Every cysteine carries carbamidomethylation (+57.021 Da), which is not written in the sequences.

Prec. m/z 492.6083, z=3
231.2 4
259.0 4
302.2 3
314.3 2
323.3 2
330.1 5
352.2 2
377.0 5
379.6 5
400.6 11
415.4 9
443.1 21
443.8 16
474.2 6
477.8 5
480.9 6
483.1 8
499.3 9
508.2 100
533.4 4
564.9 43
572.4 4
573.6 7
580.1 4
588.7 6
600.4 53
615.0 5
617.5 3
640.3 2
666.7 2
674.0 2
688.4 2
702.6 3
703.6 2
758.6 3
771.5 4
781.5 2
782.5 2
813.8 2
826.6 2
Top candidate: EFALEQIELQKK (0.99)
Modified residues: none; Calculated mass: 1474.8031 Da; Backbone bonds with an ion: 6 of 11; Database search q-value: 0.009
Peak identities:
y8(2+): 508.2
y10(2+): 600.4
y9(2+): 564.9
b4-H2O: 443.1
y7(2+): 443.8
y10(3+): 400.6
y4-NH3 or y8-H2O(2+): 499.3
b8(2+): 480.9
b3-H2O: 330.1
y6: 758.6

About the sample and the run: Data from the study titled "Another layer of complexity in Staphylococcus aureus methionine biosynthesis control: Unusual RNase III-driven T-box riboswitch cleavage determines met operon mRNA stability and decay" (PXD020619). Sample species: Staphylococcus aureus subsp. aureus str. Newman. Sample conditions: strain: Newman; material: cells; medium: chemically defined medium without methionine; treatment: methionine addition after methionine deprivation; dose: 10 mM methionine. The peptides result from digestion with trypsin. Low-resolution MS/MS; allow 0.5 m/z on fragment masses.